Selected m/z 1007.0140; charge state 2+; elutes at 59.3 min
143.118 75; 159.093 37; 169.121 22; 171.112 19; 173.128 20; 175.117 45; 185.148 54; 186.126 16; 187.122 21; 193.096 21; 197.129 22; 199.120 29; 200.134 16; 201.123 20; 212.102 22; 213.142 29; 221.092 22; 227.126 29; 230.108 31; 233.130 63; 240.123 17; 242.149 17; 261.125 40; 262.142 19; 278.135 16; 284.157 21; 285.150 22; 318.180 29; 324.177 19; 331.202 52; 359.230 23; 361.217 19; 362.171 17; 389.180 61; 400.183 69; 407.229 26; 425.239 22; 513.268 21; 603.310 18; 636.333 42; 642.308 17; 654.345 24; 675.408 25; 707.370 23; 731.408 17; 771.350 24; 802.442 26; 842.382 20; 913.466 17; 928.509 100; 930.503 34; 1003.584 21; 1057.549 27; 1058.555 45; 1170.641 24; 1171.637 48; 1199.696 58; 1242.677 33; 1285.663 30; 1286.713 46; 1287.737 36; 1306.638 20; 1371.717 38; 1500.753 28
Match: (cam)-LNDLEEALQQAKEDLAR - fairly high
Modifications: carbamidomethylation on the N-terminus
Calculated monoisotopic mass: 2012.0174 Da
Matched intensity: 30%
Cleavages seen: 12 of 16
Source protein: Keratin, type II cytoskeletal 2 epidermal (KRT2, P35908)
Protein positions: 442-458
Taxon: Homo sapiens
Neutral mass: 2012.013 Da
Matched peaks: 175.12 -> y1 +R, 603.31 -> y5, 731.41 -> y6 +K, 802.44 -> y7 +A, 930.50 -> y8 +Q, 1058.56 -> y9 +Q, 1171.64 -> y10 +L, 1242.68 -> y11 +A, 1371.72 -> y12 +E, 1500.75 -> y13 +E, 171.11 -> b1 +(cam)-L, 400.18 -> b3 +ND, 513.27 -> b4 +L, 642.31 -> b5 +E, 771.35 -> b6 +E, 842.38 -> b7 +A, 913.47 -> y8-NH3, 143.12 -> a1

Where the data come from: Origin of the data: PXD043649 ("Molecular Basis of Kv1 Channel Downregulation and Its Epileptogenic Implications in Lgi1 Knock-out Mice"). The sample comes from Mus musculus. Conditions of this sample: extract: anti-Kv1.2 immunoprecipitate (CHAPS-solubilised). Enzyme: trypsin. What were the spectra measured on? Q Exactive.